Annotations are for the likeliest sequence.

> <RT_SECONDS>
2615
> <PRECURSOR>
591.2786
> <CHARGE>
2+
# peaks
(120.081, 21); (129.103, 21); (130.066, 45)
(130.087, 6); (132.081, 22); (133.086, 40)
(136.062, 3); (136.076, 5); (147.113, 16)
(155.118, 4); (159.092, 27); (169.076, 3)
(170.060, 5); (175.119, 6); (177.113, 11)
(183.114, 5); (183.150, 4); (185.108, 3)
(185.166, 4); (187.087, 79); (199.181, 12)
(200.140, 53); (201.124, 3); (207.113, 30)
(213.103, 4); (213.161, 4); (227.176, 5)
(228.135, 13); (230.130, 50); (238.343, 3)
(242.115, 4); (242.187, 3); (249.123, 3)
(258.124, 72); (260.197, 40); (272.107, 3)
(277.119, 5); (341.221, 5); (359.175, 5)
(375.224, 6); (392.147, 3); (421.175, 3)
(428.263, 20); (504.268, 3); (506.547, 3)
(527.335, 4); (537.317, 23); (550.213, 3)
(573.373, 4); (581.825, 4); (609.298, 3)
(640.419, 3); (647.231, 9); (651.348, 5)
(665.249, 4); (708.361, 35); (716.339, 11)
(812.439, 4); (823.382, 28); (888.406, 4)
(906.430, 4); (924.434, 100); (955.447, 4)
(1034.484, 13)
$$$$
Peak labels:
mz,ion
147.113,y1 +K
260.197,y2 +I
375.224,y3 +D
504.268,y4 +E
708.361,y6 +GF
823.382,y7 +D
924.434,y8 +T
258.124,b2 +AW
359.175,b3 +T
129.103,y1-18
130.087,y1-17
242.187,y2-18
906.430,y8-18
230.130,a2
249.123,int. FE-28
277.119,int. FE
392.147,int. FED
421.175,int. TDGF
120.081,immonium F
159.092,immonium W
Plausible peptides:
#1 AWTDGFEDIK | almost certain, 99%
Chemical formula: C54H76N12O18
Calculated mass: 1180.5401 Da
Error: +2.2 ppm
Cleavages seen: 7 of 9
Taxon: Homo sapiens
Stretches of unproven order: A1-W2, G5-F6

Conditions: Organism: Homo sapiens. Proteolytic enzyme: trypsin. Peptides were fragmented with HCD.